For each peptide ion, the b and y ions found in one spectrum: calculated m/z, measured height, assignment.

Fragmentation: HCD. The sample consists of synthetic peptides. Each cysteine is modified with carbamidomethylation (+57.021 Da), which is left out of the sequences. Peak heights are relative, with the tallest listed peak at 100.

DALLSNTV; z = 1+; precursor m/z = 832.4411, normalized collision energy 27
187.071 | 14 b2 / 219.134 | 9 y2 / 300.155 | 100 b3 / 333.177 | 4 y3 / 413.239 | 28 b4 / 420.209 | 6 y4 / 500.271 | 16 b5 / 533.293 | 7 y5 / 614.314 | 6 b6 / 646.377 | 2 y6
715.362 | 19 b7

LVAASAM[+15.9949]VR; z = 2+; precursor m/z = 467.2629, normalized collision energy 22
175.119 | 2 y1 / 213.160 | 74 b2 / 284.197 | 20 b3 / 290.150 | 2 y5(2+) / 325.668 | 1 y6(2+) / 355.234 | 6 b4 / 361.187 | 8 y7(2+) / 410.721 | 6 y8(2+) / 421.223 | 2 y3 / 442.266 | 2 b5
492.260 | 7 y4 / 579.292 | 23 y5 / 650.329 | 20 y6 / 721.366 | 100 y7 / 820.435 | 4 y8

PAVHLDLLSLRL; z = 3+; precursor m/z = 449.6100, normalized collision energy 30
169.097 | 6 b2 / 203.116 | 7 b4(2+) / 244.663 | 2 y4(2+) / 259.658 | 4 b5(2+) / 268.166 | 3 b3 / 288.203 | 5 y2 / 317.171 | 96 b6(2+) / 373.713 | 12 b7(2+) / 401.287 | 11 y3 / 405.224 | 30 b4
488.319 | 100 y4 / 518.309 | 4 b5 / 540.332 | 14 y9(2+) / 589.866 | 3 y10(2+) / 601.403 | 49 y5 / 625.385 | 9 y11(2+) / 633.336 | 37 b6 / 714.487 | 22 y6 / 746.420 | 18 b7 / 829.514 | 25 y7
942.598 | 9 y8 / 1079.657 | 2 y9

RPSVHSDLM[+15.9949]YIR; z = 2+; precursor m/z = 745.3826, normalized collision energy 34
175.119 | 62 y1 / 254.161 | 8 b2 / 288.203 | 8 y2 / 390.193 | 15 b7(2+) / 446.735 | 12 b8(2+) / 451.266 | 8 y3 / 520.253 | 31 b9(2+) / 577.320 | 8 b5 / 601.785 | 8 b10(2+) / 664.353 | 4 b6
667.332 | 8 y11(2+) / 711.386 | 31 y5 / 779.379 | 100 b7 / 892.464 | 8 b8 / 1039.499 | 4 b9 / 1315.646 | 4 b11 / 1333.657 | 8 y11

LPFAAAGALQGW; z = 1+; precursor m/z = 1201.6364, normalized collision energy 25
205.097 | 1 y1 / 211.144 | 2 b2 / 262.119 | 1 y2 / 358.213 | 3 b3 / 390.177 | 9 y3 / 429.250 | 7 b4 / 500.287 | 20 b5 / 503.261 | 5 y4 / 571.324 | 38 b6 / 628.345 | 23 b7
631.320 | 7 y6 / 699.382 | 100 b8 / 702.357 | 18 y7 / 773.394 | 11 y8 / 812.466 | 67 b9 / 844.431 | 7 y9 / 940.525 | 65 b10 / 991.500 | 3 y10 / 997.547 | 27 b11 / 1088.552 | 8 y11

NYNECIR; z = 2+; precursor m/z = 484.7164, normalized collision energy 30
175.119 | 14 y1 / 278.114 | 14 b2 / 288.203 | 6 y2 / 392.156 | 2 b3 / 427.695 | 4 y6(2+) / 448.234 | 14 y3 / 577.276 | 26 y4 / 691.319 | 100 y5 / 854.383 | 9 y6

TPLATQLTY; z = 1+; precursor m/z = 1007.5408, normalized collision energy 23
283.129 | 1 y2 / 312.192 | 3 b3 / 383.229 | 14 b4 / 396.213 | 3 y3 / 484.277 | 18 b5 / 524.271 | 6 y4 / 612.335 | 46 b6 / 625.319 | 11 y5 / 696.356 | 8 y6 / 725.419 | 100 b7
809.440 | 7 y7 / 826.467 | 60 b8 / 906.493 | 4 y8

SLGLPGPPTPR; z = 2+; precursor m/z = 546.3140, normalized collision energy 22
201.123 | 10 b2 / 258.145 | 34 b3 / 272.172 | 1 y2 / 284.166 | 2 y5(2+) / 361.203 | 44 y7(2+) / 371.229 | 43 b4 / 417.745 | 3 y8(2+) / 446.256 | 2 y9(2+) / 468.282 | 1 b5 / 525.303 | 2 b6
567.325 | 3 y5 / 624.346 | 3 y6 / 721.399 | 100 y7 / 891.505 | 8 y9

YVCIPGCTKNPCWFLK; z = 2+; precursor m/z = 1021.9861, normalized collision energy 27
147.113 | 3 y1 / 260.197 | 5 y2 / 263.139 | 14 b2 / 407.265 | 6 y3 / 423.170 | 100 b3 / 536.254 | 13 b4 / 593.345 | 3 y4 / 633.307 | 1 b5 / 677.326 | 2 y10(2+) / 753.375 | 1 y5
754.363 | 55 y12(2+) / 810.905 | 9 y13(2+) / 850.428 | 18 y6 / 890.920 | 17 y14(2+) / 892.391 | 2 b14(2+) / 940.454 | 2 y15(2+) / 964.471 | 8 y7 / 1092.566 | 3 y8 / 1193.544 | 4 b10 / 1353.644 | 2 y10
1410.666 | 6 y11 / 1507.719 | 96 y12 / 1620.802 | 4 y13 / 1636.707 | 1 b13 / 1780.833 | 2 y14 / 1783.775 | 1 b14

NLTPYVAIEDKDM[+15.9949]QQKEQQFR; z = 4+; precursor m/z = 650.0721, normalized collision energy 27
175.119 | 1 y1 / 228.134 | 36 b2 / 329.182 | 14 b3 / 494.577 | 1 y11(3+) / 532.919 | 2 y12(3+) / 578.305 | 2 y4 / 589.298 | 9 b5 / 613.628 | 3 y14(3+) / 619.801 | 6 y9(2+) / 637.307 | 10 y15(3+)
670.330 | 8 y16(3+) / 677.314 | 3 y10(2+) / 707.347 | 4 y5 / 724.685 | 8 y17(3+) / 741.362 | 5 y11(2+) / 757.035 | 100 y18(3+) / 790.718 | 83 y19(3+) / 798.875 | 5 y12(2+) / 835.442 | 1 y6 / 863.397 | 10 y13(2+)
919.939 | 9 y14(2+) / 955.457 | 20 y15(2+) / 1004.991 | 11 y16(2+) / 1086.523 | 5 y17(2+)

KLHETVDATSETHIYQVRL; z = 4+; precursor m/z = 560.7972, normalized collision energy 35
127.087 | 2 b3(3+) / 132.102 | 21 y1 / 242.186 | 4 b2 / 254.648 | 5 b4(2+) / 288.203 | 13 y2 / 305.171 | 21 b5(2+) / 354.706 | 14 b6(2+) / 379.245 | 15 b3 / 387.271 | 13 y3 / 412.219 | 27 b7(2+)
447.738 | 10 b8(2+) / 464.772 | 31 y7(2+) / 498.261 | 4 b9(2+) / 508.288 | 14 b4 / 515.296 | 24 y8(2+) / 579.817 | 13 y9(2+) / 606.299 | 3 b11(2+) / 609.336 | 23 b5 / 623.333 | 59 y10(2+) / 656.823 | 7 b12(2+)
673.857 | 50 y11(2+) / 678.393 | 100 y5 / 708.404 | 9 b6 / 709.375 | 28 y12(2+) / 766.889 | 41 y13(2+) / 791.477 | 51 y6 / 816.423 | 5 y14(2+) / 823.431 | 15 b7 / 894.468 | 8 b8 / 928.536 | 21 y7
1029.584 | 15 y8 / 1158.627 | 5 y9 / 1245.659 | 6 y10